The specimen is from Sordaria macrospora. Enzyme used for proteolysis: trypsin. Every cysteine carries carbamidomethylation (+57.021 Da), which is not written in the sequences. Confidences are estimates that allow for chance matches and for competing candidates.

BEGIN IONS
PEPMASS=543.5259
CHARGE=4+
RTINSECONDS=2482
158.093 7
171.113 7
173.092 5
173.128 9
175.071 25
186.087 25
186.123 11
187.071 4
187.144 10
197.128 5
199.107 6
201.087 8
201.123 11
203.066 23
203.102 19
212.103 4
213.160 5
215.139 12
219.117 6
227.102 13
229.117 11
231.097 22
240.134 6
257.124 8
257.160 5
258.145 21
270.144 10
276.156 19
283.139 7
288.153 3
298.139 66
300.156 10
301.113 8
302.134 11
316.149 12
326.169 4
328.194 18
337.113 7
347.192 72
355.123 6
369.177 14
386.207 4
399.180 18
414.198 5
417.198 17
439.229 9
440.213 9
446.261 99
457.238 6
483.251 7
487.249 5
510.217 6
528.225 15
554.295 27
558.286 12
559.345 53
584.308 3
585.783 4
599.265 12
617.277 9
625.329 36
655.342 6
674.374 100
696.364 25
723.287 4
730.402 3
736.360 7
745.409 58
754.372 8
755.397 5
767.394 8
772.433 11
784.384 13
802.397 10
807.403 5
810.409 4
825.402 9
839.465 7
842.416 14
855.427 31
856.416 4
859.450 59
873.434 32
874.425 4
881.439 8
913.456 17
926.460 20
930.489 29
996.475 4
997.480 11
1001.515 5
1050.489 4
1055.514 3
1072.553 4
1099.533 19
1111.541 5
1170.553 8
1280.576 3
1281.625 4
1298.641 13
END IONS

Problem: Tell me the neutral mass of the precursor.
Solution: 2170.074 Da, i.e. (m/z − 1.00728) × 4.

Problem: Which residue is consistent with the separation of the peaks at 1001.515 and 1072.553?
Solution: The gap comes to 71.038. The residue that fits is alanine (A), residue mass 71.037.

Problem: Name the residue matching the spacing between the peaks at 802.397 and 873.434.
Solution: The residue matching the gap of 71.037 is alanine (A), residue mass 71.037.

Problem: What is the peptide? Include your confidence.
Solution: DSITEAGKAPEAAANADIVAEK 99%

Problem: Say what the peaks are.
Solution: internal AN-CO = 158.09, internal VA = 171.11, internal EA-CO = 173.09, internal SI-CO = 173.13, a(2) = 175.07, internal AN = 186.09, internal GK = 186.12, internal AD = 187.07, internal IT-CO = 187.14, internal IT-H2O = 197.13, internal PE-CO = 199.11, internal EA = 201.09, internal SI = 201.12, b(2) = 203.07, internal TE-CO = 203.10, internal IV = 213.16, internal IT = 215.14, internal PE = 227.10, internal DI = 229.12, internal TE = 231.10, internal AAN = 257.12, internal AGK = 257.16, y(2)-H2O = 258.15, y(2) = 276.16, a(3) = 288.15, b(3)-H2O = 298.14, internal ADI = 300.16, internal NAD = 301.11, internal TEA = 302.13, b(3) = 316.15, y(3) = 347.19, internal APEA = 369.18, internal EAGK = 386.21, b(4)-H2O = 399.18, internal NADI = 414.20, b(4) = 417.20, internal PEAAA = 440.21, y(4) = 446.26, y(9)-NH3++ = 457.24, b(5)-H2O = 528.23, y(5) = 559.35, b(12)++ = 585.78, b(6)-H2O = 599.27, b(6) = 617.28, y(6) = 674.37, y(7) = 745.41, b(8)-H2O = 784.38, b(8) = 802.40, y(8)-NH3 = 842.42, b(9)-H2O = 855.43, b(9)-NH3 = 856.42, y(8) = 859.45, b(9) = 873.43, y(9)-NH3 = 913.46, y(9) = 930.49, y(10) = 1001.52, y(11) = 1072.55, b(11) = 1099.53, b(12) = 1170.55, y(13)-NH3 = 1281.63, y(13) = 1298.64

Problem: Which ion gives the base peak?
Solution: What appears at m/z 674.374 is y(6), namely the last 6 residues (DIVAEK), charge 1+.